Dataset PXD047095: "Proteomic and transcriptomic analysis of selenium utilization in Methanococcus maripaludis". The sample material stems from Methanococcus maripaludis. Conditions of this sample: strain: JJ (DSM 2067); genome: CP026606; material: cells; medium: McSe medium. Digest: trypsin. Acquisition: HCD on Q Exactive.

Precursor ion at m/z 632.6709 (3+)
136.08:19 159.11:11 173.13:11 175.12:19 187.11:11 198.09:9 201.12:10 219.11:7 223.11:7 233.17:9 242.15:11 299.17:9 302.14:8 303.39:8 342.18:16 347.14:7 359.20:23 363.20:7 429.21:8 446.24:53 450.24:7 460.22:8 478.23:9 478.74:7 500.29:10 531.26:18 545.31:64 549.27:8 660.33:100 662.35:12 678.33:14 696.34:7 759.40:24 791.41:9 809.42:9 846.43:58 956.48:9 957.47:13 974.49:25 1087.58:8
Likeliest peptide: ISYGGIAFLQSVDVSPSR
ID confidence: very strong
Modified residues: none
Chemical formula: C85H134N22O27
Calculated mass: 1894.9789 Da
Error: +6.3 ppm
Explained intensity: 85%
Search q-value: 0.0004
Protein: Small ribosomal subunit protein uS7 (rps7, Q6LXI3)
Taxon: Methanococcus maripaludis
Observed mass: 1894.991 Da
Residues the ladder does not order: I1-S2, Y3-G5, I6-A7, P16-S17
Fragment ions:
136.08 19 imm. Y
159.11 11 internal-SV-CO
173.13 11 a2
175.12 19 y1
187.11 11 internal-SV
198.09 9 ?
201.12 10 b2
219.11 7 internal-AF
223.11 7 ?
233.17 9 ?
242.15 11 internal-LQ
299.17 9 internal-GGIA
302.14 8 internal-SVD
303.39 8 ?
342.18 16 y3-NH3
347.14 7 ?
359.20 23 y3
363.20 7 ?
429.21 8 y4-NH3
446.24 53 y4
450.24 7 a5
460.22 8 b5-H2O
478.23 9 b5
478.74 7 y9-H2O(2+)
500.29 10 ?
531.26 18 ?
545.31 64 y5
549.27 8 ?
660.33 100 y6
662.35 12 b7
678.33 14 ?
696.34 7 ?
759.40 24 y7
791.41 9 b8-H2O
809.42 9 b8
846.43 58 y8
956.48 9 y9-H2O
957.47 13 y9-NH3
974.49 25 y9
1087.58 8 y10